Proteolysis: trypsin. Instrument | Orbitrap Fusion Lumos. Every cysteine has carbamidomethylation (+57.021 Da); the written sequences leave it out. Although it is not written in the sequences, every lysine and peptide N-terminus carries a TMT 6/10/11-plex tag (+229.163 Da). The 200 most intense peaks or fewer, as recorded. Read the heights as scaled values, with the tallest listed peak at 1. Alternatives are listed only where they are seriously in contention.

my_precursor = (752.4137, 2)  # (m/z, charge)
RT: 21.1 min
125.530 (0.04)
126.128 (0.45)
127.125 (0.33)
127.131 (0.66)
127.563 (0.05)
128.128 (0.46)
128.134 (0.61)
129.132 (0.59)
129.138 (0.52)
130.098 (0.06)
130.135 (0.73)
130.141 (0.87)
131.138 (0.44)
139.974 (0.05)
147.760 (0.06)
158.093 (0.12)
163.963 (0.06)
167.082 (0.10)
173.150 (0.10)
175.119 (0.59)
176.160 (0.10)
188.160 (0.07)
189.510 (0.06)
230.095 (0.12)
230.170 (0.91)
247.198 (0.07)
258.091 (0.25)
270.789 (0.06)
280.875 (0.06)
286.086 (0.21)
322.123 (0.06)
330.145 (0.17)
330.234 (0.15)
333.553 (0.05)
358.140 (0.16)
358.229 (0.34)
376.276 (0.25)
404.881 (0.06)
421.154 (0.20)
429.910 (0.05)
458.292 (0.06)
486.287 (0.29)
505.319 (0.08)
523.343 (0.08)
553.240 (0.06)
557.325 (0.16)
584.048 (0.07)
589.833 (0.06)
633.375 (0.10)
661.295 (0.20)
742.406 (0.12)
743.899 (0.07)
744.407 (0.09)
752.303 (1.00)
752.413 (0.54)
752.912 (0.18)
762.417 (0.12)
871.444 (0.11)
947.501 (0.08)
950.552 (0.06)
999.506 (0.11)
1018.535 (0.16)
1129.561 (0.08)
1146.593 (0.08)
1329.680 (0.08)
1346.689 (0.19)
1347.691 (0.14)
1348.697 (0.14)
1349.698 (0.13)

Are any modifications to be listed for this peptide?
No reportable modification.

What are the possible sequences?
QQAGQEQEK, secure, 99%

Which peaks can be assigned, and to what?
cleaved tag	230.170
reporter	130.141
reporter	130.135
reporter	127.131
reporter	128.134
reporter	129.132
precursor 2+	752.413
reporter	129.138
reporter	128.128
reporter	126.128
reporter	131.138
b1	358.229
reporter	127.125
b2	486.287
y1	376.276
precursor 2+ 13C	752.912
y7	1018.535
b3	557.325
a1	330.234
b5	742.406
y4	762.417
b6	871.444
b7	999.506
y3	633.375
y4-H2O	744.407
y2	505.319
y6	947.501
y8	1146.593
y8-NH3	1129.561
precursor-NH3 2+	743.899
a2	458.292

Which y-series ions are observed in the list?
y1, y2, y3, y4, y6, y7 and y8.

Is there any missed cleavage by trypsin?
No, none.

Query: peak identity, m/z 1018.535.
The peak at m/z 1018.535 is the ion y7, which here means the last 7 residues (AGQEQEK), charge 1+.